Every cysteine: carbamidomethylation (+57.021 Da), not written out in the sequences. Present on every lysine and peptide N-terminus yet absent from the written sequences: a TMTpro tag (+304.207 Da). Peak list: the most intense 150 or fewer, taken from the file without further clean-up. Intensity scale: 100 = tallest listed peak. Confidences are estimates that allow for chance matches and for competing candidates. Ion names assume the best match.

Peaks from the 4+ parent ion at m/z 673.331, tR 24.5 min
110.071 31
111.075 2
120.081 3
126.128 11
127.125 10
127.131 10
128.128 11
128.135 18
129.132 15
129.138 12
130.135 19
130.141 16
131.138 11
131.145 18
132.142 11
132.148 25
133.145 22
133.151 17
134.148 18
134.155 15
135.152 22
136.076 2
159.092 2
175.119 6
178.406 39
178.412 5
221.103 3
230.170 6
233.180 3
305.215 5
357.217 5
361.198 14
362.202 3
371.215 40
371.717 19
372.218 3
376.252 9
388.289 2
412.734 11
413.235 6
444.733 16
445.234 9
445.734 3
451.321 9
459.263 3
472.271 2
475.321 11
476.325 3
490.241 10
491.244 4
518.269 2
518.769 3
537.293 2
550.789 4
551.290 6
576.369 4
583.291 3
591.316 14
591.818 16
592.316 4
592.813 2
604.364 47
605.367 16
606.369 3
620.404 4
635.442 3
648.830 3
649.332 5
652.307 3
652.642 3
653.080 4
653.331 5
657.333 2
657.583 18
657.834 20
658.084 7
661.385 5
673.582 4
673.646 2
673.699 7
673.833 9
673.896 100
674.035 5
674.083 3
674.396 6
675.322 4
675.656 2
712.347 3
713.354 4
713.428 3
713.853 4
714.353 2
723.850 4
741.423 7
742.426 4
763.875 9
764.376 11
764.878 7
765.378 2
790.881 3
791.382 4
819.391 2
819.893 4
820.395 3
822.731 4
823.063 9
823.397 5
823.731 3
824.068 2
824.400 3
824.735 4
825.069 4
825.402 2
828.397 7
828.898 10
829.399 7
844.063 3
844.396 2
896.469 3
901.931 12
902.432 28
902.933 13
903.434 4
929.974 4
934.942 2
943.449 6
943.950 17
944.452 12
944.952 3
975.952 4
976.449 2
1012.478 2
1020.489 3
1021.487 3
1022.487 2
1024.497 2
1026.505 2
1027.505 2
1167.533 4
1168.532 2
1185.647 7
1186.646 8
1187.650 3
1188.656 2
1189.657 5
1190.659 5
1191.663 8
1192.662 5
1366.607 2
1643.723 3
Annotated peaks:
- 175.12: y1
- 361.20: y2
- 490.24: y3
- 591.32: y7^2+
- 648.83: y8^2+
- 713.35: y9^2+
- 763.88: y10^2+
- 828.40: y11^2+
- 901.93: y12^2+
- 376.25: b1
- 475.32: b2
- 604.36: b3
- 741.42: b4
- 371.22: b4^2+
- 444.73: b5^2+
- 518.27: b6^2+
- 819.39: y11-H2O^2+
- 576.37: a3
- 713.43: a4
- 657.33: p-CH4SO^4+
- 110.07: H immonium
- 120.08: F immonium
- 159.09: W immonium
- 305.22: cleaved tag
- 126.13: tag reporter
- 127.13: tag reporter
- 127.13: tag reporter
- 128.13: tag reporter
- 128.14: tag reporter
- 129.13: tag reporter
- 129.14: tag reporter
- 130.14: tag reporter
- 130.14: tag reporter
- 131.14: tag reporter
- 131.15: tag reporter
- 132.14: tag reporter
- 132.15: tag reporter
- 133.15: tag reporter
- 133.15: tag reporter
- 134.15: tag reporter
- 134.16: tag reporter
- 135.15: tag reporter
- 111.08: H immonium iso1
- 362.20: y2 iso1
- 371.72: b4^2+ iso1
- 372.22: b4^2+ iso2
- 445.23: b5^2+ iso1
- 445.73: b5^2+ iso2
- 476.33: b2 iso1
- 491.24: y3 iso1
- 591.82: y7^2+ iso1
- 592.32: y7^2+ iso2
- 592.81: y7^2+ iso3
- 605.37: b3 iso1
- 606.37: b3 iso2
- 713.85: y9^2+ iso1
- 714.35: y9^2+ iso2
- 742.43: b4 iso1
- 764.38: y10^2+ iso1
- 764.88: y10^2+ iso2
- 765.38: y10^2+ iso3
- 828.90: y11^2+ iso1
- 829.40: y11^2+ iso2
Peptide matches:
- AVEHM(+15.99)FETEDGSKDEWR | confident, 99%
Matched intensity: 55%; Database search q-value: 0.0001; Protein match: Spindlin-1 (SPIN1, Q9Y657); Location: 136-152; Species: Homo sapiens; Precursor neutral mass: 2689.295 Da

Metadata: Sample origin: Homo sapiens. Digested with trypsin. For these measurements the instrument was Orbitrap Fusion Lumos and fragmentation was done by HCD.